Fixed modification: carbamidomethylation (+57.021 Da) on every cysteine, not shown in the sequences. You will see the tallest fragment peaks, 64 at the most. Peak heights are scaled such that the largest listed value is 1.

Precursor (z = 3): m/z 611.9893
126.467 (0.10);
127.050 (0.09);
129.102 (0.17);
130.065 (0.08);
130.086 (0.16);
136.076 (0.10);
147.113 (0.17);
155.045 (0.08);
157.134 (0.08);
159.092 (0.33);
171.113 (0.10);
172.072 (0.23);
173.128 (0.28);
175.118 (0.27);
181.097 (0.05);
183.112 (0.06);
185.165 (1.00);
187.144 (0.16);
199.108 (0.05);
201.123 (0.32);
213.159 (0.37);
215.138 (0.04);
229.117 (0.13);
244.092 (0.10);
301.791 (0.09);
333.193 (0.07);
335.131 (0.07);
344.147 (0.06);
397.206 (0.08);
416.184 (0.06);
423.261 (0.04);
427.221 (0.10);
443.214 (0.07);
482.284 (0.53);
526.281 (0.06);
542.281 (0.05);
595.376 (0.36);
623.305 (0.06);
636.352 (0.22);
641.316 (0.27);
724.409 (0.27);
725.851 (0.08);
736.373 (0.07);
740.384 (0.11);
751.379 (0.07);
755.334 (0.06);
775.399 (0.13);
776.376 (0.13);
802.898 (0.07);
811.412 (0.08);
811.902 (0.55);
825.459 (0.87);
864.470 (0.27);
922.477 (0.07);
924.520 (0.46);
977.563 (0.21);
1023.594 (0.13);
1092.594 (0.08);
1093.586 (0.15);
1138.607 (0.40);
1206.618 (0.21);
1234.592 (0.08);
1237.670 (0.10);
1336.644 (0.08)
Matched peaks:
- 147.11: y_1
- 333.19: y_2
- 636.35: y_4
- 751.38: y_5
- 864.47: y_6
- 977.56: y_7
- 1092.59: y_8
- 1206.62: y_9
- 811.41: y_13^2+
- 213.16: b_2
- 129.10: y_1-18
- 130.09: y_1-17
- 802.90: y_13-17^2+
- 185.17: a_2
- 159.09: imm(W)
Peptide: VIATNENDILDRFWK (prob. 0.99)
Modified residues: none
Calculated monoisotopic mass: 1832.9421 Da
Precursor mass error: +2.2 ppm
Taxon: Sordaria macrospora
Specificity: one end was not made by the enzyme
Residues the ladder does not order: V1-I2, A3-E6, R12-F13

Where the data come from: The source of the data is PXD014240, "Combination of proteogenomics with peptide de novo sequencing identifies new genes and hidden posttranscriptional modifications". Organism(s): Sordaria macrospora. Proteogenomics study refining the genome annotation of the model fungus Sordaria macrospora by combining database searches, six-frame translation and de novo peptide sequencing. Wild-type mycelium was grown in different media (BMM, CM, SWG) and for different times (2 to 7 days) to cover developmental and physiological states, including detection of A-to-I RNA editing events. Recorded for this sample: strain: R19027 (wild type); genotype: wild type; genome: PRJNA391581; material: mycelium; time: 7 days; medium: BMM liquid medium; method: trypsin digestion, pH 8. The sample was digested using trypsin.